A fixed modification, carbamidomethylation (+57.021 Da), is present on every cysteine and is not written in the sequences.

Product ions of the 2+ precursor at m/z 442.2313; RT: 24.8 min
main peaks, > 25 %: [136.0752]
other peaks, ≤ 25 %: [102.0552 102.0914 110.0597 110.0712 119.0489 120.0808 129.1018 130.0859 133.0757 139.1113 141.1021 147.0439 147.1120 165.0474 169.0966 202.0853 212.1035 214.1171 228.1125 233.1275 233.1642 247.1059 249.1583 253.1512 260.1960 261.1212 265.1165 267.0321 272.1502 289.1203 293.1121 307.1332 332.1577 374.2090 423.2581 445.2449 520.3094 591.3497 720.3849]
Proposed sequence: YEAPYLK (confidence 0.99)
Modifications: none
Error: -0.8 ppm
Matched intensity: 68%
Source protein: Glutathione S-transferase (DASC09_007790, A0AAV5QFL2)
Location: 14-20
Precursor neutral mass: 882.448 Da
Order not shown by the fragments: none
Assigned peaks: 102.0552 Imm-E | 129.1018 y1-H2O | 130.0859 y1-NH3 | 136.0752 Imm-Y | 141.1021 int. AP-CO | 147.1120 y1 | 169.0966 int. AP | 233.1275 int. PY-CO | 260.1960 y2 | 261.1212 int. PY | 265.1165 a2 | 293.1121 b2 | 332.1577 int. APY | 423.2581 y3 | 445.2449 int. APYL | 520.3094 y4 | 591.3497 y5 | 720.3849 y6

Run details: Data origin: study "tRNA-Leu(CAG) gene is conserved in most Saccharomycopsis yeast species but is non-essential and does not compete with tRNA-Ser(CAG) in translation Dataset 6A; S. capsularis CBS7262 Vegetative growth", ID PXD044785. Material from Saccharomycopsis capsularis was analysed. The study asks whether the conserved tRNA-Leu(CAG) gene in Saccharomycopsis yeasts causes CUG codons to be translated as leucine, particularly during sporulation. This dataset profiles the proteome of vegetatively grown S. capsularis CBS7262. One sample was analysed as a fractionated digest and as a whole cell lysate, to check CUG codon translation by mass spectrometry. Sample conditions: strain: CBS7262; material: cells; time: vegetative growth, 3 days; medium: YPD agar. The protein sample was treated with trypsin for digestion. For these measurements the instrument was Q Exactive and fragmentation was done by HCD.